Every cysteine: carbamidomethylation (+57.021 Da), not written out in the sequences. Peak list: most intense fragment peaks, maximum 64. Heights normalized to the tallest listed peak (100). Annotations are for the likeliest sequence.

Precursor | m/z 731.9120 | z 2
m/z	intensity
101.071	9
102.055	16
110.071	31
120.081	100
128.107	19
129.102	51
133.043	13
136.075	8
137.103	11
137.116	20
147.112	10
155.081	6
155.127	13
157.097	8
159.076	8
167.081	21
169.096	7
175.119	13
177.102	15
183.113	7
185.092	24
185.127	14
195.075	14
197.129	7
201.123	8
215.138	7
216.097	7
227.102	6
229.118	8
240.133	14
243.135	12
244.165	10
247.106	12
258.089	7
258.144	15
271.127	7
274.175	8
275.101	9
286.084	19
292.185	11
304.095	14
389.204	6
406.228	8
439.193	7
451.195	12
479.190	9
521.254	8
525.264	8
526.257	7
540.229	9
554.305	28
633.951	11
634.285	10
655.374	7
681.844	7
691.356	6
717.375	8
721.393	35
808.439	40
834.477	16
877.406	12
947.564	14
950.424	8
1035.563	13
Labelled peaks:
- y1, 175.119
- y7, 808.439
- y9, 1035.563
- b2, 258.144
- b6, 655.374
- b2-H2O, 240.133
- b5-NH3, 525.264
- immonium Q, 101.071
- immonium E, 102.055
- immonium H, 110.071
Candidate peptides:
* KEGLNLPSQLAHR	strong, 90%
Modifications: none
Molecular formula: C63H107N21O19
Calculated monoisotopic mass: 1461.8052 Da
Mass error: +2.9 ppm
Share of listed intensity explained: 18%
Cleavages seen: 4 of 12
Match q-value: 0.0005
Organism: Homo sapiens
Observed mass: 1461.809 Da

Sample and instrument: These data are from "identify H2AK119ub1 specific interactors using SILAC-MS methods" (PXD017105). Species of origin: Homo sapiens. Experimental condition: strain: HEK293T; material: nuclear extract pull-down; extract: mononucleosome pull-down, in-gel digest; bait: H2AK119ub1 mononucleosome and unmodified H2A mononucleosome mixed. The digesting enzyme was trypsin. Peptides were fragmented with HCD and the spectra were recorded on Q Exactive.